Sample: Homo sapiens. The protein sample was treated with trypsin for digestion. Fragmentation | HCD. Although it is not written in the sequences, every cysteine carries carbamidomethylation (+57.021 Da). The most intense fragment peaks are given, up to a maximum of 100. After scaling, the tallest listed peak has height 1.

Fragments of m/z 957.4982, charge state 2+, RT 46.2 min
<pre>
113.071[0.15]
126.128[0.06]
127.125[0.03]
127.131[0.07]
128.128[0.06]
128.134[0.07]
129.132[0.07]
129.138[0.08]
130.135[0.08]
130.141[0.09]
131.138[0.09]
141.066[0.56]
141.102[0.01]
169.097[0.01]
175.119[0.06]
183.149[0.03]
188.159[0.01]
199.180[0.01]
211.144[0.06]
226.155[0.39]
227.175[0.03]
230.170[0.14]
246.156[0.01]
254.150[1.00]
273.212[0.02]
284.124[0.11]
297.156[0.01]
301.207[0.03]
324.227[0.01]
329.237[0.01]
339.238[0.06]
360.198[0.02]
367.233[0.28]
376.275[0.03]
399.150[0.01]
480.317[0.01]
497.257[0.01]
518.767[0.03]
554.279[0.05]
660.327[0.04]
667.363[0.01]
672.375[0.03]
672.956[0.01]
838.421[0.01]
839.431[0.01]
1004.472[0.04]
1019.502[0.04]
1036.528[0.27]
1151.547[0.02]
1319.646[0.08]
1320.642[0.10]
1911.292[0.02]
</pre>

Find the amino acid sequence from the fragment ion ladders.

Since the precursor at m/z 957.4982 has charge 2+, its neutral mass is 1912.982 Da.

Series: y; read from: C-terminus; start: water plus a proton (19.018):
y1 175.119: +156.101 = R
y2 246.156: +71.037 = A
y3 360.198: +114.042 = N
y4 497.257: +137.059 = H
y5 554.279: +57.022 = G
y6 667.363: +113.084 = L/I
y8 838.421: +171.058 = perhaps G + N (order unknown)
y10 1036.528: +198.107 = perhaps P + T (order unknown)
y11 1151.547: +115.019 = D
y13 1319.646: +168.099 = perhaps A + P (order unknown)
Taking the last y ion from MH+ leaves 594.34 = unidentified residues

Starting from a proton (1.007), the b series reads from the N-terminus:
b1 141.066: +140.059 = P with the terminal +43.01
b2 254.150: +113.084 = L/I
b3 367.233: +113.083 = L/I
b4 480.317: +113.084 = L/I

Between the cleavages of b 480.317 and y 1319.646, by the precursor mass: 115.03 = D

Result: [Carbamyl]-PLLLD[gap 168.099]D[gap 198.107][gap 171.058]LGHNAR, incomplete where a mass is shown. I and L are not distinguished.

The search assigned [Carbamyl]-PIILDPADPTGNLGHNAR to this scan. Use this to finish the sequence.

- PA: calculated 168.090, observed 168.099
- PT: calculated 198.100, observed 198.107
- GN: calculated 171.064, observed 171.058
Calculated mass 1912.976 Da; observed 1912.982 Da.

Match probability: 0.99
Assignments: a1 113.071, b1 141.066, int PA-CO 141.102, int PA 169.097, y1 175.119, int II-CO 199.180, a2 226.155, int II 227.175, y2 246.156, b2 254.150, int DPA 284.124, a3 339.238, y3 360.198, b3 367.233, int DPAD 399.150, b4 480.317, y4 497.257, y10++ 518.767, y5 554.279, y13++ 660.327, y6 667.363, y8 838.421, y10-NH3 1019.502, y10 1036.528, y11 1151.547, y13 1319.646, y13 iso1 1320.642